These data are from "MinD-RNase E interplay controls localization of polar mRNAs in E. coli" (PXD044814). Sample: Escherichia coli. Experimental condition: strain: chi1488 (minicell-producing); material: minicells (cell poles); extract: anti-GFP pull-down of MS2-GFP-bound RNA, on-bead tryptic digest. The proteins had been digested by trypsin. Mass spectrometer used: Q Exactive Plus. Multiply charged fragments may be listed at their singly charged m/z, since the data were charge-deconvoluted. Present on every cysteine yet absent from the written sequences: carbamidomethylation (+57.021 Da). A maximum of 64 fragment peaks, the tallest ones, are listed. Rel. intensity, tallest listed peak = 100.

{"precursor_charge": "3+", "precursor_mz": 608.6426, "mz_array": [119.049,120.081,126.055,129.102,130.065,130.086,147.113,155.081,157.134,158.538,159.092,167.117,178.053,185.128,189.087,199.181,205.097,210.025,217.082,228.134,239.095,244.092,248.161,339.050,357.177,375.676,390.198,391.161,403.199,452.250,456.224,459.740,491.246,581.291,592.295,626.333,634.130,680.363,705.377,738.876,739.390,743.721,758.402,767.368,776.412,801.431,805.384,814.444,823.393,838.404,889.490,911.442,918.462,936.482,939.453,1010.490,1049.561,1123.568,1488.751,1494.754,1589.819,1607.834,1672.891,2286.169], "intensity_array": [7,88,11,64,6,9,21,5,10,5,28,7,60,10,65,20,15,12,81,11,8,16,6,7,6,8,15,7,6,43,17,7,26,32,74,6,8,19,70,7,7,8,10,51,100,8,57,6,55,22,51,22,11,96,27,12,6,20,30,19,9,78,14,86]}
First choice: SELNEKLATAWEGFTK
ID confidence: near certain
Modifications: none
Formula: C82H126N20O27
Intensity explained: 41%
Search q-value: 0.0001
From protein: Formate acetyltransferase 1 (pflB, P09373)
Position in protein: 2-17
Species: Escherichia coli
Fragment ions:
m/z 120.081: immonium F
m/z 129.102: y1-H2O
m/z 130.086: y1-NH3
m/z 147.113: y1
m/z 159.092: immonium W
m/z 189.087: a2
m/z 217.082: b2
m/z 248.161: y2
m/z 357.177: internal-ELN
m/z 375.676: y6-NH3(2+)
m/z 452.250: y4
m/z 581.291: y5
m/z 626.333: y11(2+)
m/z 738.876: y13-H2O(2+)
m/z 767.368: y6
m/z 838.404: y7
m/z 939.453: y8
m/z 1010.490: y9
m/z 1123.568: y10
m/z 1494.754: y13
m/z 1589.819: y14-H2O
m/z 1607.834: y14